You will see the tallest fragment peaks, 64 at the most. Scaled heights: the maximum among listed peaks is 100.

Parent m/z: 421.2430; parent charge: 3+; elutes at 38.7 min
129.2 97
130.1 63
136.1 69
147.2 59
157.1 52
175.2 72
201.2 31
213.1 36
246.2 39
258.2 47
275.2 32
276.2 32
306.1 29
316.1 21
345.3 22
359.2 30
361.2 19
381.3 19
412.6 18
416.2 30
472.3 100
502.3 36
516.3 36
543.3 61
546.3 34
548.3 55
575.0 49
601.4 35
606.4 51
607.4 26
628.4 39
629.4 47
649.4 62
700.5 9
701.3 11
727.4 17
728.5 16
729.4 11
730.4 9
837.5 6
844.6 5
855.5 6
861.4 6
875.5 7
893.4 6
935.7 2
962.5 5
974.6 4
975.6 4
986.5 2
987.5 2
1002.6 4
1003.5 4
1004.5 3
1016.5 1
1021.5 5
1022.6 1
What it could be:
  SLGIFIDLQQK	55%
  KVDEAIALFQK	20%
Observed mass: 1260.707 Da
Annotation, taking the likeliest candidate:
| m/z | ion |
|---|---|
| 129.2 | y1-H2O |
| 147.2 | y1 |
| 201.2 | b2 |
| 258.2 | b3 |
| 275.2 | y2 |
| 316.1 | y5²⁺ or b6²⁺ |
| 516.3 | y4 |
| 727.4 | y6-NH3 |

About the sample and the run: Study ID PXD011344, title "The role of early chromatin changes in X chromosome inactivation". The sample was sourced from Mus musculus. Sample conditions: strain: TX1072 female embryonic stem cell line or derived clone; material: embryonic stem cell nuclear extract; extract: anti-FLAG immunoprecipitation, on-bead digest. Digest: trypsin. Acquired on Orbitrap Fusion with HCD. The fragment scans are low resolution (about ±0.5 m/z).